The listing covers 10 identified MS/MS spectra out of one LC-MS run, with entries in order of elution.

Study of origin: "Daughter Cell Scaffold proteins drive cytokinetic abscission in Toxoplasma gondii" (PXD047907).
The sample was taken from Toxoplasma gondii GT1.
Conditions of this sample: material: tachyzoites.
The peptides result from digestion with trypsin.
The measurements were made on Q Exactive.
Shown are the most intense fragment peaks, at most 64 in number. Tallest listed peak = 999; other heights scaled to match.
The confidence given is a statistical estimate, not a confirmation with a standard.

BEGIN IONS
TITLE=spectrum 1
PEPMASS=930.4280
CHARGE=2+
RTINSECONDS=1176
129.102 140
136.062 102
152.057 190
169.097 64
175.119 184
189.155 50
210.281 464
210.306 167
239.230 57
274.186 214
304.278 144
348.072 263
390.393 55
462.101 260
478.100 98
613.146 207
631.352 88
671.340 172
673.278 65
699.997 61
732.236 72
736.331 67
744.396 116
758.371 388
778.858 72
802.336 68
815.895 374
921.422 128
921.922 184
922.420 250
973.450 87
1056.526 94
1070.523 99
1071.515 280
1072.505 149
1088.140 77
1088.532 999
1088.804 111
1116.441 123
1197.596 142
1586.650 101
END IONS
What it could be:
- GGDDATRENAEVGGQEVR (prob. 90%)
Observed mass: 1858.841 Da
Explained peaks: y1 at 175.119 | y2 at 274.186 | y7 at 744.396 | y14(2+) at 758.371 | y15(2+) at 815.895 | b7 at 673.278 | b8 at 802.336 | b11 at 1116.441 | b16 at 1586.650 | parent-H2O(2+) at 921.422 | parent-NH3(2+) at 921.922 | parent-NH3(2+) M+1 at 922.420

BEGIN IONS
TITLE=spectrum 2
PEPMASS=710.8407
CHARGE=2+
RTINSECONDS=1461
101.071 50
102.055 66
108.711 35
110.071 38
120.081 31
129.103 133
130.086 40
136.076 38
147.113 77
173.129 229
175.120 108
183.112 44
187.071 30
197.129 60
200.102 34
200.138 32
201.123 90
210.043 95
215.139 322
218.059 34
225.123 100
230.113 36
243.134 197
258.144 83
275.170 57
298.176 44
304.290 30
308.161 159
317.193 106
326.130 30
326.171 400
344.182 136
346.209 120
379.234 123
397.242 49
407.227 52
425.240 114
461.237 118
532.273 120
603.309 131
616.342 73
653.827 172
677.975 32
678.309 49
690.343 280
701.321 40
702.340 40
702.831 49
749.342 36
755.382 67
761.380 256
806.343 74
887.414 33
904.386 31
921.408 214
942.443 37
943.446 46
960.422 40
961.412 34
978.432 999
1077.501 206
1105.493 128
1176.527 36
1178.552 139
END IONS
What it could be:
- ELTVGC(cam)ASAADAQK (prob. 99%)
Observed mass: 1419.667 Da
Explained peaks: y1 at 147.113 | y2 at 275.170 | y3 at 346.209 | y4 at 461.237 | y5 at 532.273 | y6 at 603.309 | y7 at 690.343 | y8 at 761.380 | y9 at 921.408 | y10 at 978.432 | y11 at 1077.501 | y12 at 1178.552 | b2 at 243.134 | b3 at 344.182 | y1-H2O at 129.103 | y1-NH3 at 130.086 | y2-NH3 at 258.144 | y9-NH3 at 904.386 | y10-H2O at 960.422 | y10-NH3 at 961.412 | b2-H2O at 225.123 | b3-H2O at 326.171 | b4-H2O at 425.240 | b10-H2O at 942.443 | a1 at 102.055 | a2 at 215.139 | int TV-CO at 173.129 | int TV-H2O at 183.112 | int AD at 187.071 | int AQ at 200.102 | int TV at 201.123 | int GC(cam) at 218.059 | int ASA at 230.113 | Imm-Q at 101.071

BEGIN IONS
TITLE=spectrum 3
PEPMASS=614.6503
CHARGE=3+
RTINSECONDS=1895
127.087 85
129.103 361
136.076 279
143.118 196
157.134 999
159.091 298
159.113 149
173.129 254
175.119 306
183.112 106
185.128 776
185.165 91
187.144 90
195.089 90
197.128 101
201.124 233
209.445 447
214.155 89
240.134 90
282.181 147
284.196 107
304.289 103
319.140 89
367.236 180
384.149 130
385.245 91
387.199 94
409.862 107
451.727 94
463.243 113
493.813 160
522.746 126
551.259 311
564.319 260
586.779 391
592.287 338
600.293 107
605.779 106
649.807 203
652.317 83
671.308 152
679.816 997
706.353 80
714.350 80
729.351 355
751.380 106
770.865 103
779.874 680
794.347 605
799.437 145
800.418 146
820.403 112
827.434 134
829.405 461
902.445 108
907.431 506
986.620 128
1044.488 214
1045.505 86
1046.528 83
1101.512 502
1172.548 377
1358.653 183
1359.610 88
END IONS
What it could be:
- ALVTVWAGHLSDEC(cam)KR (prob. 99%)
Observed mass: 1840.929 Da
Explained peaks: y1 at 175.119 | y3 at 463.243 | y4 at 592.287 | y6 at 794.347 | y7 at 907.431 | y8 at 1044.488 | y8(2+) at 522.746 | y9 at 1101.512 | y9(2+) at 551.259 | y10 at 1172.548 | y10(2+) at 586.779 | y11(2+) at 679.816 | y12(2+) at 729.351 | y13(2+) at 779.874 | y14(2+) at 829.405 | b2 at 185.128 | b3 at 284.196 | b4 at 385.245 | y11-NH3(2+) at 671.308 | y13-H2O(2+) at 770.865 | y14-H2O(2+) at 820.403 | b4-H2O at 367.236 | a2 at 157.134 | int VT-CO at 173.129 | int VT-H2O at 183.112 | int GH at 195.089 | int VT at 201.124 | int TVW at 387.199 | Imm-W at 159.091

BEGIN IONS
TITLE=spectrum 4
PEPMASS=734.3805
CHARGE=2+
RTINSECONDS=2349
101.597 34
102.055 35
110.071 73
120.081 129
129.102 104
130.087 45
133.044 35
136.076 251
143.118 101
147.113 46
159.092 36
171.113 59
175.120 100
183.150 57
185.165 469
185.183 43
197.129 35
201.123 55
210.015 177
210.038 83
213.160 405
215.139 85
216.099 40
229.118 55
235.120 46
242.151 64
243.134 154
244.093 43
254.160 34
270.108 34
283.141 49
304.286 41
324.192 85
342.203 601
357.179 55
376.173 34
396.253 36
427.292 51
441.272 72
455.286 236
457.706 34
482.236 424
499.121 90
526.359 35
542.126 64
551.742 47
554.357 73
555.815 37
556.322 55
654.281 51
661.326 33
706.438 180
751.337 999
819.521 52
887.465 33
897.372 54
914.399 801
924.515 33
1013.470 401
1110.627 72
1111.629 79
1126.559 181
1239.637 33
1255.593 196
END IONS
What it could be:
- LVELVYPGDSGYR (prob. 99%)
Observed mass: 1466.746 Da
Explained peaks: y1 at 175.120 | y4 at 482.236 | y6 at 654.281 | y7 at 751.337 | y7(2+) at 376.173 | y8 at 914.399 | y8(2+) at 457.706 | y9 at 1013.470 | y10 at 1126.559 | y11 at 1255.593 | b2 at 213.160 | b3 at 342.203 | b4 at 455.286 | b5 at 554.357 | y8-NH3 at 897.372 | b3-H2O at 324.192 | a2 at 185.165 | a4 at 427.292 | a5 at 526.359 | int VE-CO at 201.123 | int EL-CO at 215.139 | int VE at 229.118 | int EL at 243.134 | int PGD at 270.108 | int VELV at 441.272 | Imm-E at 102.055 | Imm-Y at 136.076

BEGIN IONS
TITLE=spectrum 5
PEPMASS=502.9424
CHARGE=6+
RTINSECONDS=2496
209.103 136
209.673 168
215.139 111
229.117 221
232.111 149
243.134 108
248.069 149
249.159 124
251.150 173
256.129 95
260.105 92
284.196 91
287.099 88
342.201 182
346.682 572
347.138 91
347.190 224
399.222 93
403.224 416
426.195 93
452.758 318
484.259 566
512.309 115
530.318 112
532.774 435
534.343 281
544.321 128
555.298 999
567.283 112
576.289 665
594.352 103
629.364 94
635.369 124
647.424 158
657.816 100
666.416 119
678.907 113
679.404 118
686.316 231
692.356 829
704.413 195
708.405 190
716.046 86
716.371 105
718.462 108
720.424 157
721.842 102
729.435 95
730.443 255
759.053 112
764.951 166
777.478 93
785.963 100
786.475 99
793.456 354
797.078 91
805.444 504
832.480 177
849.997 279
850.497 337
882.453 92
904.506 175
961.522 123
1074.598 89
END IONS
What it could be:
- LGIVELLEHRPLVTAGYSC(cam)VLHAHTAR (prob. 99%)
Observed mass: 3011.611 Da
Explained peaks: y4 at 484.259 | y5 at 555.298 | y6 at 692.356 | y6(2+) at 346.682 | y7 at 805.444 | y7(2+) at 403.224 | y8 at 904.506 | y8(2+) at 452.758 | y9(2+) at 532.774 | y10(2+) at 576.289 | y11(2+) at 657.816 | y13(2+) at 721.842 | y19(3+) at 716.046 | y20(3+) at 759.053 | b3 at 284.196 | b5 at 512.309 | b11(2+) at 629.364 | b14(2+) at 785.963 | b16(2+) at 849.997 | y10-H2O(2+) at 567.283 | int HA at 209.103 | int EL-CO at 215.139 | int VE at 229.117 | int C(cam)V-CO at 232.111 | int EL at 243.134 | int SC(cam) at 248.069 | int LH at 251.150 | int C(cam)V at 260.105 | int IVE at 342.201 | int SC(cam)V at 347.138 | int GIVE at 399.222 | b16(2+) M+1 at 850.497

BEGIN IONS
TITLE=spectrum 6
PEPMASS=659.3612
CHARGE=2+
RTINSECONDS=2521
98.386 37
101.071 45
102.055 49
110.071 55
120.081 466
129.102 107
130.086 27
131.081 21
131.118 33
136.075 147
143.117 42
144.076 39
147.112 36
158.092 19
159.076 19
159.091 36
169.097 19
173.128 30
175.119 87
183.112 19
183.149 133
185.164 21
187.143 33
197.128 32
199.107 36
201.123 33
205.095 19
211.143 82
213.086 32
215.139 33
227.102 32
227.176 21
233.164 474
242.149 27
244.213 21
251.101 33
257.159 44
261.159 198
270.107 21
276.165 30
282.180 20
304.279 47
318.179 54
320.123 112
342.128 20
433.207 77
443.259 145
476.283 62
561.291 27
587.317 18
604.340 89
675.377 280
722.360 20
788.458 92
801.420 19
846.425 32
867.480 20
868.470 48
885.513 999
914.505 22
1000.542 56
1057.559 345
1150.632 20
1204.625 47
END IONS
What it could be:
- LFGDPIAQSLTR (prob. 99%)
Observed mass: 1316.708 Da
Explained peaks: y1 at 175.119 | y2 at 276.165 | y4 at 476.283 | y5 at 604.340 | y6 at 675.377 | y7 at 788.458 | y8 at 885.513 | y8(2+) at 443.259 | y9 at 1000.542 | y10 at 1057.559 | y11 at 1204.625 | b2 at 261.159 | b3 at 318.179 | b4 at 433.207 | y1-NH3 at 158.092 | y5-NH3 at 587.317 | a2 at 233.164 | int SL-CO at 173.128 | int SL-H2O at 183.112 | int PI-CO at 183.149 | int LT-CO at 187.143 | int LT-H2O at 197.128 | int SL at 201.123 | int FG at 205.095 | int PI at 211.143 | int DP at 213.086 | int LT at 215.139 | int GDP at 270.107 | int PIA at 282.180 | int FGD at 320.123 | Imm-Q at 101.071 | Imm-F at 120.081

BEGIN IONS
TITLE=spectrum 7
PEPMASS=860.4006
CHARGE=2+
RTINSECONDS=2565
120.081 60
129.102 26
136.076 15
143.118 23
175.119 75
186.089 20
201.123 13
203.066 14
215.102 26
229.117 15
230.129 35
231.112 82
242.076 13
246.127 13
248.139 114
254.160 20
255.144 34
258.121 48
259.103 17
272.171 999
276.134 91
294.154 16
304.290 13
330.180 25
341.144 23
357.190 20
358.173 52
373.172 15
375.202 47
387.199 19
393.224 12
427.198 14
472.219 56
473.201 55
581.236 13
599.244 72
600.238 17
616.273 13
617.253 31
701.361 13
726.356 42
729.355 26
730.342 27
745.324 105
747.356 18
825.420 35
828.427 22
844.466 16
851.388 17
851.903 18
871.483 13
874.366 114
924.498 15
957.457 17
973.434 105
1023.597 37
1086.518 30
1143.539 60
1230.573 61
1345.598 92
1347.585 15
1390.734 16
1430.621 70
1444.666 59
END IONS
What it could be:
- QFVDSGLVEGWDDPR (prob. 99%)
Observed mass: 1718.787 Da
Explained peaks: y1 at 175.119 | y2 at 272.171 | y3 at 387.199 | y6 at 745.324 | y7 at 874.366 | y8 at 973.434 | y9 at 1086.518 | y10 at 1143.539 | y11 at 1230.573 | y12 at 1345.598 | y13 at 1444.666 | b2 at 276.134 | b3 at 375.202 | y2-H2O at 254.160 | y2-NH3 at 255.144 | b2-H2O at 258.121 | b3-H2O at 357.190 | b3-NH3 at 358.173 | b4-H2O at 472.219 | b4-NH3 at 473.201 | b6-H2O at 616.273 | b6-NH3 at 617.253 | b7-H2O at 729.355 | b7-NH3 at 730.342 | b8-H2O at 828.427 | b9-H2O at 957.457 | b13-H2O at 1430.621 | a2 at 248.139 | parent-H2O(2+) at 851.388 | int VE-CO at 201.123 | int DS at 203.066 | int VD at 215.102 | int VE at 229.117 | int DSGL at 373.172 | Imm-F at 120.081

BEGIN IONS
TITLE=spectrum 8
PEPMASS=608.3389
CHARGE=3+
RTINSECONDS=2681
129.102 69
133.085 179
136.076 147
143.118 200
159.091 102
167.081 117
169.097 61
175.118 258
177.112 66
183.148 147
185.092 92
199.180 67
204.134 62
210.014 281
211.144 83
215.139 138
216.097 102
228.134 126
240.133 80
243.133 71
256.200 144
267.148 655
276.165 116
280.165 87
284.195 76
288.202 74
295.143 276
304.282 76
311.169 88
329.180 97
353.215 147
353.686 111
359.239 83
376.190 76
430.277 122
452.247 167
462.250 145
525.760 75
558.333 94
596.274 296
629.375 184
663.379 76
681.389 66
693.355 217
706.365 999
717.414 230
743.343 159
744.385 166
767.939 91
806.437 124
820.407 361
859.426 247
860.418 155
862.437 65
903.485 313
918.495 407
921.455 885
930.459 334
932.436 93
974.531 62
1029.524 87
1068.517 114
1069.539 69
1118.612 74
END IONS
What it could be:
- LNTLPAALVADDAQAALR (prob. 99%)
Observed mass: 1821.995 Da
Explained peaks: y1 at 175.118 | y2 at 288.202 | y3 at 359.239 | y4 at 430.277 | y5 at 558.333 | y6 at 629.375 | y8 at 859.426 | y9 at 930.459 | y10 at 1029.524 | b2 at 228.134 | b3 at 329.180 | b7 at 681.389 | b3-H2O at 311.169 | b7-H2O at 663.379

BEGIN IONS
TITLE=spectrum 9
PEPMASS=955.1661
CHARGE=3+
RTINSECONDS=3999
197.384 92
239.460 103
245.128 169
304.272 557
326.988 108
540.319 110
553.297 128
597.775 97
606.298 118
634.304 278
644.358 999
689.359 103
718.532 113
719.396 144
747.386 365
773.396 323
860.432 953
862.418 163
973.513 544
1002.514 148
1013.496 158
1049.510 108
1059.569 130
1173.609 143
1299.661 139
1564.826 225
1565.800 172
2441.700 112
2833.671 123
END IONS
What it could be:
- GC(cam)GFVLLPSAPVTPFFSLLSEPLVC(cam)R (prob. 90%)
Observed mass: 2862.476 Da
Explained peaks: y5 at 644.358 | y6 at 773.396 | y7 at 860.432 | y8 at 973.513 | y10 at 1173.609 | y13 at 1564.826 | b6 at 634.304 | b7 at 747.386 | b10 at 1002.514 | b13 at 1299.661 | a7 at 719.396 | int PF at 245.128 | int PSAPVT at 553.297

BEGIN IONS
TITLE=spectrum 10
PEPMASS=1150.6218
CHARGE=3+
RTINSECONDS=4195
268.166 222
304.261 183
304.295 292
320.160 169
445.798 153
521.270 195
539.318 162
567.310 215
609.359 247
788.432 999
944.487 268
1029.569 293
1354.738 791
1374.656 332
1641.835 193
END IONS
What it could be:
- YGVLPEWVGPFEPVAIIDIPDLGALPAVTLC(cam)K (prob. 90%)
Observed mass: 3448.844 Da
Explained peaks: y4 at 521.270 | y7 at 788.432 | y10 at 1029.569 | y13 at 1354.738 | b3 at 320.160 | b8 at 944.487 | b12 at 1374.656 | b15 at 1641.835 | int PVA at 268.166 | int PDLGAL at 567.310 | int PVAIID at 609.359